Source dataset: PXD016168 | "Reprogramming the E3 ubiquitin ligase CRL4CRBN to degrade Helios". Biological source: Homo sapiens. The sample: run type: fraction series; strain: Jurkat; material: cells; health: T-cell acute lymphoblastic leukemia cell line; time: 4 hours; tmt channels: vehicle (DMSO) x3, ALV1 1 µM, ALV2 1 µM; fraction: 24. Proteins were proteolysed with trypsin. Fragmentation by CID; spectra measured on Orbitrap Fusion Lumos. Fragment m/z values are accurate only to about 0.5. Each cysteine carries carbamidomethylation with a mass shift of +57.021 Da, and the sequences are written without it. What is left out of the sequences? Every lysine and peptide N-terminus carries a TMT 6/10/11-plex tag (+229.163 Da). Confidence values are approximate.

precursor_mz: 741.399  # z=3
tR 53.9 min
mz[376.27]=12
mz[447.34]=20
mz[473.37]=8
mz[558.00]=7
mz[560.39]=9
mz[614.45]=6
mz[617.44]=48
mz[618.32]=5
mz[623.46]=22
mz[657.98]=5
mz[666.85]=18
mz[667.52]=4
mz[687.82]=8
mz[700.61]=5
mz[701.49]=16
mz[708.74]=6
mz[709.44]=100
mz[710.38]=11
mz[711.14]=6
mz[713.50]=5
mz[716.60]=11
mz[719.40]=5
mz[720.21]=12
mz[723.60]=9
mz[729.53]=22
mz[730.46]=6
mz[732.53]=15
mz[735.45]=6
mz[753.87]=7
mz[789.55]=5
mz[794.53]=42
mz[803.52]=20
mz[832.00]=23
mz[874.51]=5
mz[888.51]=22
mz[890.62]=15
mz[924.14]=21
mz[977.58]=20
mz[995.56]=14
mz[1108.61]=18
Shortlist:
- YNNGSTELHSSSVGLAK 0.99
Modifications: only the fixed ones
Formula: C90[13C]8H158N24[15N]2O32
Theoretical neutral mass: 2221.1745 Da
Intensity explained: 65%
Bond coverage: 11 of 16
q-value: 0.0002
Species: Homo sapiens
Order taken from the database: Y1-S5, T6-E7
Matched peaks: {"y1+": 376.27, "y2+": 447.34, "y9++": 558.00, "y3+": 560.39, "y4+": 617.44, "y4+ isotope": 618.32, "b9++": 623.46, "b10-H2O++": 657.98, "b10++": 666.85, "b11-H2O++": 701.49, "y5+": 716.60, "y12++": 729.53, "parent-H2O+++": 735.45, "b12++": 753.87, "b13-H2O++": 794.53, "y6+": 803.52, "b14++": 832.00, "b15++": 888.51, "y7+": 890.62, "b16++": 924.14, "y8+": 977.58, "b7+": 995.56, "b8+": 1108.61}